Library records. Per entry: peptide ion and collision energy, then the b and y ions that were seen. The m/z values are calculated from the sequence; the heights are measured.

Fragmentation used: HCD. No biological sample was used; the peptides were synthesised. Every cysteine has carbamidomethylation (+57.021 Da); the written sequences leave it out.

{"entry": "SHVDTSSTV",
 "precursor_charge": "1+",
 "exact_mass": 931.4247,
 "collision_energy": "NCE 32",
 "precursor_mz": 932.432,
 "mz": [225.098, 324.167, 439.194, 494.246, 540.241, 627.273, 714.305, 815.353, 845.400],
 "i": [100.0, 63.3, 42.0, 3.6, 22.3, 15.6, 4.8, 8.9, 5.5],
 "annotation": ["b2", "b3", "b4", "y5", "b5", "b6", "b7", "b8", "y8"]}

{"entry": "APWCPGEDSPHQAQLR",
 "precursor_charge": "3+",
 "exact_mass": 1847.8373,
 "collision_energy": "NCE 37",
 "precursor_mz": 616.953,
 "mz": [169.097, 175.119, 288.203, 355.176, 376.712, 425.238, 487.299, 515.207, 615.357, 619.300, 667.826, 747.841, 752.416, 849.469, 936.501, 1051.528, 1237.592, 1334.645],
 "i": [31.8, 52.5, 11.4, 17.2, 11.3, 20.7, 28.7, 13.5, 45.1, 21.5, 100.0, 27.3, 31.5, 59.1, 35.3, 19.7, 16.5, 31.1],
 "annotation": ["b2", "y1", "y2", "b3", "y6^2+", "y7^2+", "y4", "b4", "y5", "y11^2+", "y12^2+", "y13^2+", "y6", "y7", "y8", "y9", "y11", "y12"]}

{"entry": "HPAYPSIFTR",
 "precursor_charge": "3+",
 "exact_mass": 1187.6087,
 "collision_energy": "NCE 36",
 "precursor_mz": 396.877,
 "mz": [175.119, 235.119, 276.167, 306.156, 423.235, 469.219, 536.319, 623.351],
 "i": [68.8, 100.0, 16.5, 40.7, 75.9, 75.2, 15.7, 20.9],
 "annotation": ["y1", "b2", "y2", "b3", "y3", "b4", "y4", "y5"]}

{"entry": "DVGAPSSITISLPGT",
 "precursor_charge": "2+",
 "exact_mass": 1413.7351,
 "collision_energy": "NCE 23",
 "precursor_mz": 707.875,
 "mz": [120.066, 215.103, 272.124, 274.140, 343.161, 387.224, 440.214, 474.256, 527.246, 587.340, 614.278, 688.388, 727.362, 801.472, 828.410, 941.494, 1028.526, 1072.589, 1141.610, 1200.647],
 "i": [0.9, 3.5, 9.2, 100.0, 12.8, 3.8, 0.2, 3.0, 0.6, 1.3, 1.0, 4.9, 5.5, 0.3, 1.9, 4.4, 2.9, 5.9, 8.9, 0.6],
 "annotation": ["y1", "b2", "b3", "y3", "b4", "y4", "b5", "y5", "b6", "y6", "b7", "y7", "b8", "y8", "b9", "b10", "b11", "y11", "b12", "y13"]}

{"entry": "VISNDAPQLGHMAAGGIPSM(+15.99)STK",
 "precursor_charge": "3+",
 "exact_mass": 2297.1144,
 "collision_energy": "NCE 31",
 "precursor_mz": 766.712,
 "mz": [147.113, 213.160, 248.160, 300.192, 333.660, 335.193, 414.235, 482.228, 529.262, 569.260, 600.299, 652.310, 666.313, 680.821, 737.363, 779.397, 801.392, 836.418, 849.919, 885.437, 893.440, 942.951, 964.477, 999.972, 1035.514, 1043.488, 1100.030, 1166.554, 1303.613, 1360.635, 1473.719, 1698.830],
 "i": [8.7, 60.5, 6.7, 11.0, 3.6, 12.1, 2.6, 3.3, 5.3, 5.1, 4.9, 6.6, 100.0, 4.0, 6.6, 4.6, 4.1, 5.4, 67.5, 22.5, 23.1, 7.7, 21.3, 8.0, 27.5, 51.7, 4.1, 13.5, 9.5, 13.3, 2.9, 3.3],
 "annotation": ["y1", "b2", "y2", "b3", "y6^2+", "y3", "b4", "y4", "b5", "y5", "b6", "y13^2+", "y6", "y14^2+", "y15^2+", "y7", "y16^2+", "y8", "y17^2+", "y18^2+", "y9", "y19^2+", "y10", "y20^2+", "y11", "y21^2+", "y22^2+", "y12", "y13", "y14", "y15", "y17"]}

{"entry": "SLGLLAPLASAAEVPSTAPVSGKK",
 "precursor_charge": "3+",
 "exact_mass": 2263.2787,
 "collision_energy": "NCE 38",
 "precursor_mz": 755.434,
 "mz": [147.113, 201.123, 258.145, 275.208, 308.195, 332.229, 371.229, 419.261, 484.313, 486.280, 615.382, 686.420, 787.467, 874.499, 971.552, 1070.620, 1199.663, 1270.700, 1341.737, 1428.769, 1499.806],
 "i": [11.2, 55.3, 73.5, 2.8, 9.6, 4.6, 17.5, 16.4, 3.9, 7.5, 62.4, 10.9, 9.1, 11.2, 100.0, 11.9, 6.8, 11.2, 3.5, 8.5, 6.2],
 "annotation": ["y1", "b2", "b3", "y2", "y6^2+", "y3", "b4", "y4", "b5", "y10^2+", "y6", "y7", "y8", "y9", "y10", "y11", "y12", "y13", "y14", "y15", "y16"]}

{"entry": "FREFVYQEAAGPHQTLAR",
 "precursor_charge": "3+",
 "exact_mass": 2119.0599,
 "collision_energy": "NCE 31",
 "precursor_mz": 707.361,
 "mz": [175.119, 246.156, 304.177, 359.240, 363.206, 411.733, 421.713, 433.219, 440.243, 460.288, 475.762, 485.743, 511.281, 550.264, 575.802, 580.288, 585.783, 588.346, 639.831, 679.356, 698.338, 721.363, 725.405, 766.868, 822.458, 830.897, 842.420, 844.431, 879.480, 881.421, 908.952, 937.963, 950.517, 970.478, 973.481, 1021.554, 1099.521, 1150.596, 1170.558, 1241.595, 1278.655, 1298.616],
 "i": [48.9, 13.7, 13.8, 6.5, 49.3, 67.6, 15.1, 5.6, 70.7, 27.3, 50.9, 26.6, 41.7, 43.4, 6.8, 14.4, 13.7, 63.3, 4.6, 93.0, 23.1, 13.9, 31.9, 18.2, 60.4, 13.4, 52.6, 8.1, 100.0, 10.4, 5.9, 6.0, 59.4, 31.2, 7.0, 36.3, 41.1, 23.2, 19.0, 19.5, 4.8, 33.3],
 "annotation": ["y1", "y2", "b2", "y3", "y6^2+", "y7^2+", "b6^2+", "b3", "y8^2+", "y4", "y9^2+", "b7^2+", "y10^2+", "b8^2+", "y11^2+", "b4", "b9^2+", "y5", "y12^2+", "b5", "b12^2+", "y13^2+", "y6", "b13^2+", "y7", "b14^2+", "b6", "y15^2+", "y8", "b15^2+", "y16^2+", "b16^2+", "y9", "b7", "b17^2+", "y10", "b8", "y11", "b9", "b10", "y12", "b11"]}

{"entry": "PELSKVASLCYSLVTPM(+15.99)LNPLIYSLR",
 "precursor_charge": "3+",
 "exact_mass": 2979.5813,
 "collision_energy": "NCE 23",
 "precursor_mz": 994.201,
 "mz": [175.119, 227.103, 340.187, 375.235, 427.219, 538.298, 543.287, 555.314, 624.818, 651.382, 654.382, 666.871, 668.334, 717.395, 724.876, 766.929, 774.411, 812.451, 824.934, 861.519, 925.535, 975.562, 1003.521, 1060.542, 1085.566, 1088.646, 1165.610, 1213.645, 1248.629, 1332.734, 1433.782, 1448.745, 1532.850, 1547.814, 1648.861],
 "i": [5.9, 5.2, 6.2, 6.2, 3.2, 19.6, 2.2, 4.9, 3.2, 3.3, 6.6, 100.0, 21.5, 40.8, 19.7, 8.4, 20.0, 4.9, 39.3, 24.7, 7.8, 14.2, 4.9, 7.4, 4.9, 7.0, 3.3, 3.8, 6.1, 83.6, 30.9, 8.7, 10.7, 11.1, 14.1],
 "annotation": ["y1", "b2", "b3", "y3", "b4", "y4", "b10^2+", "b5", "b11^2+", "y5", "b6", "y11^2+", "b12^2+", "y12^2+", "b13^2+", "y13^2+", "b14^2+", "b8", "b15^2+", "y7", "b9", "y8", "b18^2+", "b19^2+", "b10", "y9", "b21^2+", "y21^2+", "b11", "y11", "y12", "b13", "y13", "b14", "b15"]}

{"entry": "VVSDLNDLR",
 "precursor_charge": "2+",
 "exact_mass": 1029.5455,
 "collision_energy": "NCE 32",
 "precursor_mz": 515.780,
 "mz": [175.119, 199.144, 286.176, 288.203, 401.203, 403.230, 517.273, 630.357, 745.384, 832.416, 931.484],
 "i": [4.3, 16.7, 1.2, 22.8, 1.1, 2.0, 6.0, 19.9, 9.4, 100.0, 10.5],
 "annotation": ["y1", "b2", "b3", "y2", "b4", "y3", "y4", "y5", "y6", "y7", "y8"]}

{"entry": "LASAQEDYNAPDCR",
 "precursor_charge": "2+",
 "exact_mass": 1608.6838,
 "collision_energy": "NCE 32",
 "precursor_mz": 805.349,
 "mz": [175.119, 185.128, 272.160, 335.150, 343.198, 450.177, 471.256, 547.229, 600.299, 618.266, 634.254, 713.289, 732.309, 895.373, 992.432, 1010.400, 1063.469, 1139.442, 1267.501, 1338.538, 1425.570, 1496.607],
 "i": [9.7, 30.9, 22.6, 88.2, 6.0, 5.6, 3.7, 100.0, 3.1, 42.3, 4.0, 1.6, 43.7, 44.8, 3.6, 49.8, 4.9, 59.1, 32.7, 10.8, 17.7, 2.8],
 "annotation": ["y1", "b2", "b3", "y2", "b4", "y3", "b5", "y4", "b6", "y5", "y10^2+", "y12^2+", "y6", "y7", "b9", "y8", "b10", "y9", "y10", "y11", "y12", "y13"]}

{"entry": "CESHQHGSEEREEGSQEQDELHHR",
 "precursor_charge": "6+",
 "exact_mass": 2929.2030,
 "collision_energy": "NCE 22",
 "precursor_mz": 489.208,
 "mz": [175.119, 225.122, 281.664, 290.081, 312.178, 346.185, 390.148, 397.855, 403.699, 449.237, 467.728, 526.696, 532.249, 532.543, 551.550, 562.321, 580.561, 596.279, 623.247, 666.261, 870.337],
 "i": [6.1, 2.6, 8.0, 2.2, 8.2, 6.4, 4.0, 3.5, 64.6, 8.8, 71.6, 3.8, 67.2, 6.2, 49.0, 3.6, 100.0, 7.5, 33.1, 19.0, 3.2],
 "annotation": ["y1", "y3^2+", "y4^2+", "b2", "y2", "y5^2+", "b6^2+", "y9^3+", "y6^2+", "y3", "y7^2+", "b9^2+", "y8^2+", "b13^3+", "b14^3+", "y4", "b15^3+", "y9^2+", "b16^3+", "b17^3+", "b15^2+"]}

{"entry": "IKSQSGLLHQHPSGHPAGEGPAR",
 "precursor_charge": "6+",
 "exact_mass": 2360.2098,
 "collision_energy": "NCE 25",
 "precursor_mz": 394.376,
 "mz": [172.108, 175.119, 200.619, 242.186, 246.156, 343.209, 377.696, 378.188, 400.230, 512.247, 518.252, 536.618, 566.778, 586.294, 601.330, 615.341, 657.331, 714.414, 754.384],
 "i": [29.3, 20.1, 4.1, 9.1, 100.0, 36.1, 24.2, 20.5, 17.5, 10.7, 7.6, 15.0, 10.6, 19.7, 11.3, 5.8, 11.2, 6.1, 8.5],
 "annotation": ["y3^2+", "y1", "y4^2+", "b2", "y2", "y3", "y8^2+", "y12^3+", "y4", "y15^3+", "y11^2+", "b15^3+", "y12^2+", "y6", "b6", "b11^2+", "y7", "b7", "y8"]}